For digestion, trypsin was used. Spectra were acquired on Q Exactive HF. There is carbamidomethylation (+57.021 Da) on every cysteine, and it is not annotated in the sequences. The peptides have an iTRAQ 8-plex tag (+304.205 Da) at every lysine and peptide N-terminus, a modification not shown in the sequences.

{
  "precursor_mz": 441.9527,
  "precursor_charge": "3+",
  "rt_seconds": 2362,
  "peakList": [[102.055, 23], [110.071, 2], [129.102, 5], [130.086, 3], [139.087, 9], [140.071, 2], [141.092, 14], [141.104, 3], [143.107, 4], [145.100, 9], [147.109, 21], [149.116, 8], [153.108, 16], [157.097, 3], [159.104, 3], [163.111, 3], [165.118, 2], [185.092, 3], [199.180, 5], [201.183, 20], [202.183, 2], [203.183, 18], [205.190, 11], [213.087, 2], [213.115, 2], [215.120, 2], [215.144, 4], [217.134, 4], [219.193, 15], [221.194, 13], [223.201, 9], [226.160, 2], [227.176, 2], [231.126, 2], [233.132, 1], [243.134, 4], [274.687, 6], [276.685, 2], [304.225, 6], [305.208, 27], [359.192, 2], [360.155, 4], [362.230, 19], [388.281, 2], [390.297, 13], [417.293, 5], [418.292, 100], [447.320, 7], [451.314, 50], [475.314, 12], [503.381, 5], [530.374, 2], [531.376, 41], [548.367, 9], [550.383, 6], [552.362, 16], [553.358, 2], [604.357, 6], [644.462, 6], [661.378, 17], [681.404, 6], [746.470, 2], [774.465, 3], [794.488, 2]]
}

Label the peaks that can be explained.
451.31 y1 +K; 226.16 y1++; 550.38 y2 +V; 362.23 b1 +G; 475.31 b2 +L; 604.36 b3 +E; 661.38 b4 +G; 774.47 b5 +L; 447.32 a2; 746.47 a5; 102.06 E immonium; 305.21 intact tag

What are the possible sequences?
GLEGLVK, probability 0.98

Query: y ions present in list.
y1 and y2.

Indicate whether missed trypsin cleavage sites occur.
Zero missed sites.

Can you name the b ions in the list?
b1, b2, b3, b4 and b5.